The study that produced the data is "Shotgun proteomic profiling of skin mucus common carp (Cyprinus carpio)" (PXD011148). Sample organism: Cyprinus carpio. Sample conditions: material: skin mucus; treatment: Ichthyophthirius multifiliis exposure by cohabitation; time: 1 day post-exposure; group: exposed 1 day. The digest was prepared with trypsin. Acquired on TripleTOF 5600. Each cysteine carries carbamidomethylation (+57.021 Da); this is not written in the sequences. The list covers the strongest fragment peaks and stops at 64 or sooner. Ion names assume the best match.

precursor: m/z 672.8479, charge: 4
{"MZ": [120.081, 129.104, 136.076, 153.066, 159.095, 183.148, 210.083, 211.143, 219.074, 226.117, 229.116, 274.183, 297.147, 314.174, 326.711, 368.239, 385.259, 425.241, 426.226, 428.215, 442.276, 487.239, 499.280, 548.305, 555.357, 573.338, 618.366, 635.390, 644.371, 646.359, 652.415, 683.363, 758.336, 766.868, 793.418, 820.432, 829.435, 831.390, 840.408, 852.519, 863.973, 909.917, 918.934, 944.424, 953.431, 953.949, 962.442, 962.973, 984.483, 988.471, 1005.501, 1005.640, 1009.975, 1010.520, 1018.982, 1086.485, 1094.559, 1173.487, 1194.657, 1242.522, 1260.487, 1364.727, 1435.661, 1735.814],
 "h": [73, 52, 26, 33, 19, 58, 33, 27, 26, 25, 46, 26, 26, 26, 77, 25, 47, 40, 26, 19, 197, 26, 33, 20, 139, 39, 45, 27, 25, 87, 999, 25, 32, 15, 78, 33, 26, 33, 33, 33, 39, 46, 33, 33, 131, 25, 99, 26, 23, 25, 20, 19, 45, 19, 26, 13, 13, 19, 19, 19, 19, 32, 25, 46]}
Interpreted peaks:
385.259	y3
442.276	y4
555.357	y5
652.415	y6
326.711	y6²⁺
852.519	y8
499.280	b5
646.359	b6
793.418	b7
1735.814	b15
918.934	b16²⁺
962.442	b17²⁺
1018.982	b18²⁺
635.390	y6-NH3
766.868	b13-NH3²⁺
831.390	b14-NH3²⁺
909.917	b16-H2O²⁺
953.431	b17-H2O²⁺
953.949	b17-NH3²⁺
1009.975	b18-H2O²⁺
183.148	int(LP-CO)
211.143	int(LP)
120.081	imm(F)
Leading candidate: KGLEAFFQNERDNEGTSLPLGPLR 0.90
Modifications: none
Calculated monoisotopic mass: 2687.3667 Da
Share of listed intensity explained: 68%
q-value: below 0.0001
Species: Cyprinus carpio
Precursor neutral mass: 2687.362 Da
Residues the ladder does not order: K1-A5, Q8-G15, P22-R24